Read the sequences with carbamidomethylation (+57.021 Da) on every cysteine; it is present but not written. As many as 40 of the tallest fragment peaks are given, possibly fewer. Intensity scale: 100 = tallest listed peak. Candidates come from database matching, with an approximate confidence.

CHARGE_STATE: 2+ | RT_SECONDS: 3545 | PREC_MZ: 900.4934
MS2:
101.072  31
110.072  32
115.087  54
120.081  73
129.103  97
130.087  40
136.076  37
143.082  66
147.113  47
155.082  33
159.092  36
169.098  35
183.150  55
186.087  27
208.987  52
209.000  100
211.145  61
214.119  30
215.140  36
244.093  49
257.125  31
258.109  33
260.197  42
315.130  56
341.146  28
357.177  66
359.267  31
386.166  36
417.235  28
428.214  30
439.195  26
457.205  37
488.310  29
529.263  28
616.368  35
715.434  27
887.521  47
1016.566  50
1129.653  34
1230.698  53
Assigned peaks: 147.113 = y1 +K, 260.197 = y2 +L, 359.267 = y3 +V, 488.310 = y4 +E, 616.368 = y5 +Q, 715.434 = y6 +V, 887.521 = y8 +TA, 1016.566 = y9 +E, 1129.653 = y10 +L, 1230.698 = y11 +T, 143.082 = b2 +AA, 214.119 = b3 +A, 457.205 = b6 +GGE, 129.103 = y1-H2O, 130.087 = y1-NH3, 439.195 = b6-H2O, 115.087 = a2, 186.087 = int AGG, 244.093 = int GGE, 257.125 = int AAGG, 315.130 = int AGGE, 357.177 = int VQE, 428.214 = int AVQE, 101.072 = imm. Q
Match: AAAGGELTLETAVQEVLK
How sure: 0.99
Bonds covered: 13 of 17; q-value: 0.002; Precursor neutral mass: 1798.972 Da; Termini: one end was not made by the enzyme; Residues whose order the peaks leave open: G4-E6, T11-A12

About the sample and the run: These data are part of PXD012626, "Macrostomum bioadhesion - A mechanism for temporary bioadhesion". The biological material was derived from Macrostomum lignano. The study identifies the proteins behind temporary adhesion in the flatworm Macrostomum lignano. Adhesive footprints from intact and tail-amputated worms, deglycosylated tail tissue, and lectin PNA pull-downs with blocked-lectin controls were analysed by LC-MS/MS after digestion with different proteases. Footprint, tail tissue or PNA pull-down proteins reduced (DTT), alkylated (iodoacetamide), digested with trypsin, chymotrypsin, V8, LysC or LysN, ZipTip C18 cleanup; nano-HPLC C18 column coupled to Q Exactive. Conditions of this sample: strain: DV1. The enzyme used for digestion was trypsin. Acquired on Q Exactive with HCD.